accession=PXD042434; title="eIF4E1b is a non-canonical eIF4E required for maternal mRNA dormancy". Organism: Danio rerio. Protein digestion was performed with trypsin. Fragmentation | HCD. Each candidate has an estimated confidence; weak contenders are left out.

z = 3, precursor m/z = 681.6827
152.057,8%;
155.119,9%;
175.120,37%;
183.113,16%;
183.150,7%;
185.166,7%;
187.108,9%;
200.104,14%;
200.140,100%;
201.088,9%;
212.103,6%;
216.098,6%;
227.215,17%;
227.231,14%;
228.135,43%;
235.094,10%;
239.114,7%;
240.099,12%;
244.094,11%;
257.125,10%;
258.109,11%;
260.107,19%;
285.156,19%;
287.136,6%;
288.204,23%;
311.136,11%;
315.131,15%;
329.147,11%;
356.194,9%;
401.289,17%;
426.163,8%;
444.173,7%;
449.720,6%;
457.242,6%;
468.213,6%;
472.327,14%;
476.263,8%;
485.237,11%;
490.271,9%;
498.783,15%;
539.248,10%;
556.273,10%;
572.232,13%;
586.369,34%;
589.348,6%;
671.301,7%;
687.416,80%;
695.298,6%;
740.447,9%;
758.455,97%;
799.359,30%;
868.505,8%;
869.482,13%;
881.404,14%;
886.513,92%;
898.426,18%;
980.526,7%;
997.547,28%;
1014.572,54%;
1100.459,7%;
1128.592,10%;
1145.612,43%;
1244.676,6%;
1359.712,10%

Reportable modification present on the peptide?
No, none to report.

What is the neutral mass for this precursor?
Mass (neutral) 2042.026 Da, computed as (m/z − 1.00728) × 3.

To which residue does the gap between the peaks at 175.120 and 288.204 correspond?
Gap 113.084: leucine or isoleucine (L/I), residue mass 113.084.

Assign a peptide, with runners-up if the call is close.
NLGAEAQDVMQQATNAILR
ID confidence: 0.99

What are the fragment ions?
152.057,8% ?;
155.119,9% ?;
175.120,37% y1;
183.113,16% ?;
183.150,7% ?;
185.166,7% ?;
187.108,9% ?;
200.104,14% int. AQ;
200.140,100% a2;
201.088,9% int. AE;
212.103,6% ?;
216.098,6% int. TN;
227.215,17% ?;
227.231,14% ?;
228.135,43% b2;
235.094,10% ?;
239.114,7% ?;
240.099,12% int. GAE-H2O;
244.094,11% int. QD;
257.125,10% int. QQ;
258.109,11% int. GAE;
260.107,19% int. MQ;
285.156,19% b3;
287.136,6% int. ATN;
288.204,23% y2;
311.136,11% int. EAQ-H2O;
315.131,15% int. AQD;
329.147,11% int. EAQ;
356.194,9% b4;
401.289,17% y3;
426.163,8% ?;
444.173,7% int. EAQD;
449.720,6% ?;
457.242,6% a5;
468.213,6% b5-NH3;
472.327,14% y4;
476.263,8% ?;
485.237,11% b5;
490.271,9% ?;
498.783,15% y9-H2O^2;
539.248,10% b6-NH3;
556.273,10% b6;
572.232,13% ?;
586.369,34% y5;
589.348,6% ?;
671.301,7% ?;
687.416,80% y6;
695.298,6% ?;
740.447,9% y7-H2O;
758.455,97% y7;
799.359,30% b8;
868.505,8% y8-H2O;
869.482,13% y8-NH3;
881.404,14% b9-NH3;
886.513,92% y8;
898.426,18% b9;
980.526,7% ?;
997.547,28% y9-NH3;
1014.572,54% y9;
1100.459,7% ?;
1128.592,10% y10-NH3;
1145.612,43% y10;
1244.676,6% y11;
1359.712,10% y12

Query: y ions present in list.
y1, y2, y3, y4, y5, y6, y7, y8, y9, y10, y11 and y12.

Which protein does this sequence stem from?
Probable ATP-dependent RNA helicase DDX46 (ddx46, Q4TVV3), residues 851 to 869.

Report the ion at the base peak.
The ion a2 gives the peak at m/z 200.140; it corresponds to the first 2 residues (NL), charge 1+, minus CO.